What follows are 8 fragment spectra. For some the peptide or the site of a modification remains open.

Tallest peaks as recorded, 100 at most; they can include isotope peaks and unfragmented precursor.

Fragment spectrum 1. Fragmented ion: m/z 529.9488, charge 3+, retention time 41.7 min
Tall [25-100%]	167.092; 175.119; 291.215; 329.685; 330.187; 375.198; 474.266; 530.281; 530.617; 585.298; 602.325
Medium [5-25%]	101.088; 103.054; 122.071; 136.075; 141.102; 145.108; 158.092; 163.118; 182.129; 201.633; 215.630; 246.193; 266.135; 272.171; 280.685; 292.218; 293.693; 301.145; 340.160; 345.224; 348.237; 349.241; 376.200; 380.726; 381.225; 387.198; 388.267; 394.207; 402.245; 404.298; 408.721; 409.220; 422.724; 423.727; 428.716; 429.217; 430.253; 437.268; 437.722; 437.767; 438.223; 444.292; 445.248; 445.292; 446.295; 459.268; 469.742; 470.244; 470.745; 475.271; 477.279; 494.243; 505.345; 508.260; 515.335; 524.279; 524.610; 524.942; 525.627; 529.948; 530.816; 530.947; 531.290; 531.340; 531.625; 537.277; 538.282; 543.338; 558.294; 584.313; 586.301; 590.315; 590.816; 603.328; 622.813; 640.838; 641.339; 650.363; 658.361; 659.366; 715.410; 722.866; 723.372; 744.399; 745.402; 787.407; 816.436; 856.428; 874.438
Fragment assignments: y1 at 175.12, y3 at 345.22, y4 at 444.29, y7 at 744.40, y8^2 at 469.74, y11^2 at 590.32, y12^2 at 640.84, b4 at 537.28, b5 at 650.36, b6^2 at 422.72, b8^2 at 508.26, y1-NH3 at 158.09, precursor-NH3^3 at 524.28, precursor^3 at 529.95, imm Y at 136.08, cleaved tag at 145.11, y8^2 isotope at 470.24, y8^2 2nd isotope at 470.75, precursor-NH3^3 isotope at 524.61, precursor-NH3^3 2nd isotope at 524.94, b4 isotope at 538.28, y11^2 isotope at 590.82, y7 isotope at 745.40
Proposed sequence: (itraq4)-YTAGIH(cam)GNEVLGR
Estimated confidence: moderate, 75%

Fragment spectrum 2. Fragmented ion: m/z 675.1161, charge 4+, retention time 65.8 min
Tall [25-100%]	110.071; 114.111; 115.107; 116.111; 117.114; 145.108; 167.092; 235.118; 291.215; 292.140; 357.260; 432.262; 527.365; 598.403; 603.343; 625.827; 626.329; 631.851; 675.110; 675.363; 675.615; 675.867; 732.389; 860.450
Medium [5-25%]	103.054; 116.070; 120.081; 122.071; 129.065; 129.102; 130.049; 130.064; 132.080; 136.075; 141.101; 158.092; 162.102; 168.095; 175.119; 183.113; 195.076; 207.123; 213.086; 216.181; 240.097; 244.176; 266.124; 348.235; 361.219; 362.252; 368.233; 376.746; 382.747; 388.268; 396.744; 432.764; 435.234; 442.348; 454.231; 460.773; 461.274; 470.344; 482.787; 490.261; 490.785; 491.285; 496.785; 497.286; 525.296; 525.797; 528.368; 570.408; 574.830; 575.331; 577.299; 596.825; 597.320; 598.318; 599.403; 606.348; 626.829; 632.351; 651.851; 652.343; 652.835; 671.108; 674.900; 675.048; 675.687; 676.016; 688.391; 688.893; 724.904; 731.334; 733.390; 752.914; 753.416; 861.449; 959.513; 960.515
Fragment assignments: y1 at 175.12, y3 at 361.22, y4 at 490.26, y5 at 603.34, y6 at 732.39, y7 at 860.45, y8 at 959.51, y10^2 at 597.32, b1 at 244.18, b2 at 357.26, b3 at 470.34, b4 at 527.37, b5 at 598.40, b6^2 at 368.23, b7^2 at 432.26, b8^2 at 525.30, b9^2 at 574.83, b10^2 at 631.85, b11^2 at 688.39, b12^2 at 752.91, y1-NH3 at 158.09, y11-H2O^2 at 652.84, a1 at 216.18, a3 at 442.35, a5 at 570.41, precursor^4 at 675.11, GAH internal at 266.12, NLEP internal at 454.23, imm H at 110.07, cleaved tag at 145.11, reporter at 114.11, reporter at 115.11, reporter at 116.11, reporter at 117.11, b7^2 isotope at 432.76, b8^2 isotope at 525.80, b4 isotope at 528.37, b9^2 isotope at 575.33, b5 isotope at 599.40, b10^2 isotope at 632.35, precursor^4 isotope at 675.36, precursor^4 2nd isotope at 675.62, precursor^4 3rd isotope at 675.87, b11^2 isotope at 688.89, y6 isotope at 733.39, b12^2 isotope at 753.42, y7 isotope at 861.45, y8 isotope at 960.52
Proposed sequence: (itraq4)-VILGAHQE(cam)VNLEPHVQEIEVSR
Estimated confidence: low, 45%
Close rivals: (itraq4)-VILGAH(cam)QEVNLEPHVQEIEVSR [very low, 25%]

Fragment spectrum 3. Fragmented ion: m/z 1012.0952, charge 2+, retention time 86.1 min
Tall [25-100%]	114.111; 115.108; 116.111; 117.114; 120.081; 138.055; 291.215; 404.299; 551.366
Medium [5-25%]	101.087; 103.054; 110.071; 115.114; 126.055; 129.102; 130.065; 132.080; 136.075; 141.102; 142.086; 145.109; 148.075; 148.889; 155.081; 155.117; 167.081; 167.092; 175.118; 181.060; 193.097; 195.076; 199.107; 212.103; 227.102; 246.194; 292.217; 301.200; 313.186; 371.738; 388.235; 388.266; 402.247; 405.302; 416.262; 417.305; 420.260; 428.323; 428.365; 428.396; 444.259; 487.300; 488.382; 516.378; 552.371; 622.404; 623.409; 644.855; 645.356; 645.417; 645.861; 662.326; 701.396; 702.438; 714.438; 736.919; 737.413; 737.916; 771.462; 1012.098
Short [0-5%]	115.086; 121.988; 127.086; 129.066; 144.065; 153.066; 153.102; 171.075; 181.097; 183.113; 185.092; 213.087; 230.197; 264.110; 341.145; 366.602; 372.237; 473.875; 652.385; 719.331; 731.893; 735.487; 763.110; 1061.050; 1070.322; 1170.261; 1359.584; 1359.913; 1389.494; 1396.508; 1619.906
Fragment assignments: y1 at 291.22, y2 at 404.30, y3 at 551.37, y4 at 622.40, y5 at 735.49, b1 at 417.31, b2 at 516.38, b3 at 645.42, b6^2 at 487.30, b8^2 at 644.86, b9^2 at 701.40, b10^2 at 736.92, b11 at 1619.91, b4-H2O at 714.44, a2 at 488.38, precursor^2 at 1012.10, imm F at 120.08, cleaved tag at 145.11, reporter at 114.11, reporter at 115.11, reporter at 115.11, reporter at 116.11, reporter at 117.11, y1 isotope at 292.22, y2 isotope at 405.30, y3 isotope at 552.37, y4 isotope at 623.41, b8^2 isotope at 645.36, b8^2 2nd isotope at 645.86
Proposed sequence: (itraq4)-K(itraq4)VESLQEE(cam)IAFLK(itraq4)
Estimated confidence: low, 40%
Close rivals: (itraq4)-K(itraq4)VESLQE(cam)EIAFLK(itraq4) [very low, 30%]

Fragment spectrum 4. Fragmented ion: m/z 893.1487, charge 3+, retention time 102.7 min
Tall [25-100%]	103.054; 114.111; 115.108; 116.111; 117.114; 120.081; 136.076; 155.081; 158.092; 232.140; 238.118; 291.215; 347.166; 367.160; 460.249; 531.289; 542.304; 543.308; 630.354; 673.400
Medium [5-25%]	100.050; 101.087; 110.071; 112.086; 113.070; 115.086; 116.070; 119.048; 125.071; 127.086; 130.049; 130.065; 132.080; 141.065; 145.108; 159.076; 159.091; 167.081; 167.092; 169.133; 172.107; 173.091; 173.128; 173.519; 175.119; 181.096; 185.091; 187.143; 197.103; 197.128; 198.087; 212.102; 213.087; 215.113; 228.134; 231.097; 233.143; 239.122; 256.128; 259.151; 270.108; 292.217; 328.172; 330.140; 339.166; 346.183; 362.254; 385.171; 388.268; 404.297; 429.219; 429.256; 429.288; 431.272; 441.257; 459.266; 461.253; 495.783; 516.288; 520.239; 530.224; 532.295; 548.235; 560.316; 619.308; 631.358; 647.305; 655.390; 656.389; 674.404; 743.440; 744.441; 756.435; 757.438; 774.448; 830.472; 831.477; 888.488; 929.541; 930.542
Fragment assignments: y1 at 175.12, y2 at 232.14, y3 at 347.17, y4 at 460.25, y5 at 531.29, y6 at 630.35, y7 at 743.44, y8 at 830.47, y9 at 929.54, b1 at 259.15, b2 at 346.18, b3 at 459.27, b4 at 560.32, b5 at 673.40, b6 at 774.45, b7 at 888.49, y1-NH3 at 158.09, y2-NH3 at 215.11, y3-NH3 at 330.14, b2-H2O at 328.17, b3-H2O at 441.26, b4-H2O at 542.30, b5-H2O at 655.39, b6-H2O at 756.44, a3 at 431.27, PG-CO internal at 127.09, GT-H2O internal at 141.07, PG internal at 155.08, GT internal at 159.08, TE-H2O internal at 213.09, NL internal at 228.13, TE internal at 231.10, TPG-H2O internal at 238.12, TPG internal at 256.13, PGTE internal at 385.17, PGTEY internal at 548.24, PGTEYV internal at 647.31, imm R-NH3 at 112.09, imm Y at 136.08, cleaved tag at 145.11, reporter at 114.11, reporter at 115.11, reporter at 116.11, reporter at 117.11, y2 isotope at 233.14, TPG-H2O internal isotope at 239.12, y4 isotope at 461.25, y5 isotope at 532.30, b4-H2O isotope at 543.31, y6 isotope at 631.36, b5-H2O isotope at 656.39, b5 isotope at 674.40, y7 isotope at 744.44, b6-H2O isotope at 757.44, y8 isotope at 831.48, y9 isotope at 930.54
Proposed sequence: (itraq4)-NSITLTNLTPGTEYVVSIVALN(deam)GR
Estimated confidence: very high, 99%

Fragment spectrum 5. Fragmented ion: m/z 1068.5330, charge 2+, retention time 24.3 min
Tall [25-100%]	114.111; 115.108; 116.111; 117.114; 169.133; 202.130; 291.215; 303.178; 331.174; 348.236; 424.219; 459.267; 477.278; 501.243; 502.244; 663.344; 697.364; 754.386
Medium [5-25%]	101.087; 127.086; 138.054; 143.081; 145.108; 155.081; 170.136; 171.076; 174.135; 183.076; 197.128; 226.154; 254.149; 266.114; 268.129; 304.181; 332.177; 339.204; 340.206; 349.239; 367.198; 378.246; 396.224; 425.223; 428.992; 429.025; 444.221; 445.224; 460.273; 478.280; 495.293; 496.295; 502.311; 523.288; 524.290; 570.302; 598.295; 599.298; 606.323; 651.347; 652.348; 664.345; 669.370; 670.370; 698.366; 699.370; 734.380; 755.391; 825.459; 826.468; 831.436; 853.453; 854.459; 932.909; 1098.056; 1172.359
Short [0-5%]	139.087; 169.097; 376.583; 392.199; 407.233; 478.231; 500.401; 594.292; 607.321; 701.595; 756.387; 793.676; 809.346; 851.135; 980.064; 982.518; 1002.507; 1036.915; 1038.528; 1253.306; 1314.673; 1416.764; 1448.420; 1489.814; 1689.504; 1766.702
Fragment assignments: y1 at 291.22, y2 at 348.24, y3 at 477.28, y4 at 606.32, y5 at 663.34, y6 at 734.38, y7 at 831.44, b1 at 202.13, b2 at 331.17, b3 at 444.22, b4 at 501.24, b5 at 598.30, b6 at 697.36, b7 at 754.39, b8 at 853.45, b10 at 1038.53, y3-H2O at 459.27, a1 at 174.14, a2 at 303.18, a5 at 570.30, a6 at 669.37, a8 at 825.46, GP-CO internal at 127.09, P(ox)G-CO internal at 143.08, GP internal at 155.08, PA internal at 169.10, PV-CO internal at 169.13, P(ox)G internal at 171.08, PV internal at 197.13, GPV internal at 254.15, P(ox)GP internal at 268.13, P(ox)GPV internal at 367.20, P(ox)GPVG internal at 424.22, P(ox)GPVGV internal at 523.29, cleaved tag at 145.11, reporter at 114.11, reporter at 115.11, reporter at 116.11, reporter at 117.11, PV-CO internal isotope at 170.14, a2 isotope at 304.18, b2 isotope at 332.18, y2 isotope at 349.24, P(ox)GPVG internal isotope at 425.22, b3 isotope at 445.22, y3-H2O isotope at 460.27, y3 isotope at 478.28, b4 isotope at 502.24, P(ox)GPVGV internal isotope at 524.29, b5 isotope at 599.30, y4 isotope at 607.32, y5 isotope at 664.35, a6 isotope at 670.37, b6 isotope at 698.37, b6 2nd isotope at 699.37, b7 isotope at 755.39, a8 isotope at 826.47, b8 isotope at 854.46
Proposed sequence: (itraq4)-GEP(ox)GPVGVQGPP(ox)GPAGEEGK(itraq4)
Estimated confidence: very low, 35%

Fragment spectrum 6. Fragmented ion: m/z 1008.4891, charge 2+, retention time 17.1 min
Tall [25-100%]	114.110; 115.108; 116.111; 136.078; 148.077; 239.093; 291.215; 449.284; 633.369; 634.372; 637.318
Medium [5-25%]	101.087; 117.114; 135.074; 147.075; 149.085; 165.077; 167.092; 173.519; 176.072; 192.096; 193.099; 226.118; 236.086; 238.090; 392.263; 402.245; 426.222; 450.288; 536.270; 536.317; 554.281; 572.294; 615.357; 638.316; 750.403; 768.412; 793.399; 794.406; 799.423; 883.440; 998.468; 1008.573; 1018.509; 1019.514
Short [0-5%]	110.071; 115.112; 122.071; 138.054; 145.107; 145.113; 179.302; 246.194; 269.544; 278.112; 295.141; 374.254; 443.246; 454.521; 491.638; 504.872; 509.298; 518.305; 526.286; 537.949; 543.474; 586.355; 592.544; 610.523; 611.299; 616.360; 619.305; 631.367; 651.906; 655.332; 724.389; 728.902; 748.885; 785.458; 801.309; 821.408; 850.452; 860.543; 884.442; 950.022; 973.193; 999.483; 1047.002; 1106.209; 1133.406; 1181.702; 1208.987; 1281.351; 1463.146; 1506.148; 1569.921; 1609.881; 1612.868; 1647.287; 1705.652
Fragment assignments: y1 at 291.22, y2 at 392.26, y3 at 449.28, y4 at 536.32, y5 at 633.37, y6 at 793.40, y8 at 1018.51, b2 at 426.22, b3 at 554.28, b4 at 655.33, b5 at 768.41, b6 at 883.44, b7 at 998.47, y2-H2O at 374.25, y4-H2O at 518.31, y5-H2O at 615.36, b3-H2O at 536.27, b4-H2O at 637.32, b5-H2O at 750.40, a3 at 526.29, PQ internal at 226.12, imm H at 110.07, reporter at 114.11, reporter at 115.11, reporter at 115.11, reporter at 116.11, reporter at 117.11, y3 isotope at 450.29, y5-H2O isotope at 616.36, y5 isotope at 634.37, b4-H2O isotope at 638.32, y6 isotope at 794.41, b6 isotope at 884.44, y8 isotope at 1019.51
Proposed sequence: (itraq4)-H(cam)SQTIDDPQC(cam)PSGTK(itraq4)
Estimated confidence: moderate, 70%

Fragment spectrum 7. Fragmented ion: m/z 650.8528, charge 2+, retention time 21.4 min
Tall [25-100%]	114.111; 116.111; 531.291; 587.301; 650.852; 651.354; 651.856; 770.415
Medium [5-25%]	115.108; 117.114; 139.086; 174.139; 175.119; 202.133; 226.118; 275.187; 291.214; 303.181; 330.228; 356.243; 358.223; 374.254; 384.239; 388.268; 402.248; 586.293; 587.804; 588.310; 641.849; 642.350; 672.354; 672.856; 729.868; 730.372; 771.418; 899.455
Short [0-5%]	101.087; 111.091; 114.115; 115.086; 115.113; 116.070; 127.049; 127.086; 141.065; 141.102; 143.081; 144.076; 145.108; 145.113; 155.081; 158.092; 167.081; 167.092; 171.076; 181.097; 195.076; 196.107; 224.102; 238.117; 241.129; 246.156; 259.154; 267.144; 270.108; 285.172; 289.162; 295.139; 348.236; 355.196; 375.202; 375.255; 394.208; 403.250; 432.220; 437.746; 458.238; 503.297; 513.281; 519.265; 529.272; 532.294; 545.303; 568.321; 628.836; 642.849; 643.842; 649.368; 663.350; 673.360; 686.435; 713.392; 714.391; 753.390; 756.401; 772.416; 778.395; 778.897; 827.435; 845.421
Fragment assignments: y1 at 175.12, y2 at 246.16, y3 at 432.22, y4 at 545.30, y6 at 770.42, y7 at 899.46, b1 at 202.13, b2 at 303.18, b3 at 402.25, b4 at 531.29, b6 at 756.40, y1-NH3 at 158.09, y6-NH3 at 753.39, b2-H2O at 285.17, b3-H2O at 384.24, b4-H2O at 513.28, a1 at 174.14, a2 at 275.19, a3 at 374.25, a4 at 503.30, precursor-H2O^2 at 641.85, precursor^2 at 650.85, cleaved tag at 145.11, reporter at 114.11, reporter at 114.12, reporter at 115.11, reporter at 115.11, reporter at 116.11, reporter at 117.11, a3 isotope at 375.26, b3 isotope at 403.25, b4 isotope at 532.29, precursor-H2O^2 isotope at 642.35, precursor-H2O^2 2nd isotope at 642.85, precursor^2 isotope at 651.35, precursor^2 2nd isotope at 651.86, y6 isotope at 771.42, y6 2nd isotope at 772.42
Proposed sequence: (itraq4)-GTVEPQLE(cam)AR
Estimated confidence: moderate, 75%

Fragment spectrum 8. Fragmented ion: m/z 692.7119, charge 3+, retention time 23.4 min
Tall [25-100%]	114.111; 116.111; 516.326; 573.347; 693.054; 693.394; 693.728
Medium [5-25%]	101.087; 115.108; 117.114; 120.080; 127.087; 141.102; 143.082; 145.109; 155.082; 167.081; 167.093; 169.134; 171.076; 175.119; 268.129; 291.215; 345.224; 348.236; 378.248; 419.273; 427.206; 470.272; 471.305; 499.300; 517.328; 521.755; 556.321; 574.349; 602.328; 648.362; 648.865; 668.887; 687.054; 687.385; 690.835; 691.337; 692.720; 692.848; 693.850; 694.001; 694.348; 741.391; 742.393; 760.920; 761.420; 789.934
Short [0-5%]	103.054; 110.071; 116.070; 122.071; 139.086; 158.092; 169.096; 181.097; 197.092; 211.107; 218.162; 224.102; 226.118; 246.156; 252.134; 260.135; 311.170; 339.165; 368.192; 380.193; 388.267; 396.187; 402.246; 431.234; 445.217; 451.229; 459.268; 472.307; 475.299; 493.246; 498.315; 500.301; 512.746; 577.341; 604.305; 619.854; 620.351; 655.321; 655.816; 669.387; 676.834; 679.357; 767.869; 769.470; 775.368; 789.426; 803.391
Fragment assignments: y1 at 175.12, y3 at 345.22, y7 at 741.39, y11^2 at 619.85, y12^2 at 648.36, y14^2 at 760.92, y15^2 at 789.43, b1 at 246.16, b4 at 499.30, b5 at 556.32, y1-NH3 at 158.09, a1 at 218.16, a4 at 471.31, precursor^3 at 692.72, cleaved tag at 145.11, reporter at 114.11, reporter at 115.11, reporter at 116.11, reporter at 117.11, a4 isotope at 472.31, b4 isotope at 500.30, y11^2 isotope at 620.35, y12^2 isotope at 648.87, y7 isotope at 742.39, y14^2 isotope at 761.42, y15^2 isotope at 789.93
Proposed sequence: (itraq4)-TGPVGPQGPAGK(itraq4)P(ox)GPEGLR
Estimated confidence: very low, 35%

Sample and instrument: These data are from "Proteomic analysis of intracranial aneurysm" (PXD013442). The sample was taken from Homo sapiens. The study examines the proteomic basis of intracranial aneurysm formation, rupture and subsequent cerebral vasospasm. Pooled brain vessel tissue and serum from three patient subgroups with intracranial aneurysm and a control group without cerebrovascular disorder were compared by iTRAQ labelling, with each run holding all four groups. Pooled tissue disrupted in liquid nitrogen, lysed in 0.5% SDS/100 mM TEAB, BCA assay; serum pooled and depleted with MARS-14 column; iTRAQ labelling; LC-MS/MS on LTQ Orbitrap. Sample conditions: material: brain vessel tissue; groups in itraq mix: control and three intracranial aneurysm subgroups (pooled). Proteins were proteolysed with trypsin. Acquisition: HCD on LTQ Orbitrap.